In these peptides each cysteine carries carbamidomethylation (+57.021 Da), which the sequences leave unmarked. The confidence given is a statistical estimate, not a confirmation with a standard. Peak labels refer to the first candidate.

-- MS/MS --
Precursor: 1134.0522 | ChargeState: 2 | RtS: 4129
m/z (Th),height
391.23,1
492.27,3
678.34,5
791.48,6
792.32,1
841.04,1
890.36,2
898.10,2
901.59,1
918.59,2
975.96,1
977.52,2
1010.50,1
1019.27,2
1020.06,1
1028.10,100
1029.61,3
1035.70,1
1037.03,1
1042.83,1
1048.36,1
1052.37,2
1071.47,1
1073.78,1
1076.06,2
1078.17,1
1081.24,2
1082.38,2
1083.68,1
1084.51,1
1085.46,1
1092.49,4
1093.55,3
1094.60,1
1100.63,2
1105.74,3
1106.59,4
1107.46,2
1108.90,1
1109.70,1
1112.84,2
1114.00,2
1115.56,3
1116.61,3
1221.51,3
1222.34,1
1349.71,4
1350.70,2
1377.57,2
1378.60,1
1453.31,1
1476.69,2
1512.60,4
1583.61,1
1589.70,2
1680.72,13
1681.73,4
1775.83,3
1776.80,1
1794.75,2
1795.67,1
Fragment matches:
m/z 492.27: y4
m/z 678.34: y5
m/z 791.48: y6
m/z 1106.59: y9
m/z 1221.51: y10
m/z 1512.60: y12
m/z 1680.72: y14
m/z 1794.75: y15
m/z 898.10: y15++
m/z 1028.10: y17++
m/z 918.59: b8
m/z 1476.69: b13
m/z 1589.70: b14
m/z 1775.83: b15
m/z 1029.61: b9-NH3
m/z 792.32: y6 isotope
m/z 1107.46: y9 isotope
m/z 1222.34: y10 isotope
m/z 1681.73: y14 isotope
m/z 1795.67: y15 isotope
Candidate sequences:
#1 LVPYNPAYQDESVLWTESR, 0.99
Modified residues: none; Monoisotopic mass: 2266.0906 Da; Precursor error: -0.3 ppm; Cleavages seen: 10 of 18; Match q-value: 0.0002; Neutral mass: 2266.090 Da

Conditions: Only two runs are present: one labelled as a control and one labelled 'PDSSalt', probably a salt treatment or a different sample type. Digested with trypsin. The fragments were produced by CID. Fragment m/z values are accurate only to about 0.5.